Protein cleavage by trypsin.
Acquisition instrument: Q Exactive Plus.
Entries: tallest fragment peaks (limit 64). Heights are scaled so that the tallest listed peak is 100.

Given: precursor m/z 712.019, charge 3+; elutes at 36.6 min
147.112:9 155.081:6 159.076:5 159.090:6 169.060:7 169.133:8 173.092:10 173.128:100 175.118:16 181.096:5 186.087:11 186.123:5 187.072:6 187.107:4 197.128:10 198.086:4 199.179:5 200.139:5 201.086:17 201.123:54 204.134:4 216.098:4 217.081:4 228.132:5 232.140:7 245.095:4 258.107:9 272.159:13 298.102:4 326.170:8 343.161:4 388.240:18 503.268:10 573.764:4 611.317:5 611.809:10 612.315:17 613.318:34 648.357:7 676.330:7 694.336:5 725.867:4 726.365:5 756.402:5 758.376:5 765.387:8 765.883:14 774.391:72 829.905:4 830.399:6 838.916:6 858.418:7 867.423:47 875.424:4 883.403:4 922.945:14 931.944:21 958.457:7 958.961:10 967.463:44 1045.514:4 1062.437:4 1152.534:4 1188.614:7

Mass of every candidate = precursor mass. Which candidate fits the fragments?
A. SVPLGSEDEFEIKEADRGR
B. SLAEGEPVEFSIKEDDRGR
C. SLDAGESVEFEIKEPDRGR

SLAEGEPVEFSIKEDDRGR, labeled B.

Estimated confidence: near certain, 99%
Peak labels: y1 at 175.118, y2 at 232.140, y3 at 388.240, y4 at 503.268, y7 at 875.424, y10++ at 611.809, y11++ at 676.330, y12++ at 725.867, y13++ at 774.391, y14++ at 838.916, y15++ at 867.423, y16++ at 931.944, y17++ at 967.463, b2 at 201.123, b3 at 272.159, y13-NH3++ at 765.883, y14-H2O++ at 829.905, y14-NH3++ at 830.399, y16-H2O++ at 922.945, y17-H2O++ at 958.457, a2 at 173.128, internal-EG-CO at 159.076, internal-EG-H2O at 169.060, internal-PV-CO at 169.133, internal-AE-CO at 173.092, internal-EG at 187.072, internal-PV at 197.128, internal-AE at 201.086, internal-AEG at 258.107, internal-EPV at 326.170, y12++ M+1 at 726.365, y17-H2O++ M+1 at 958.961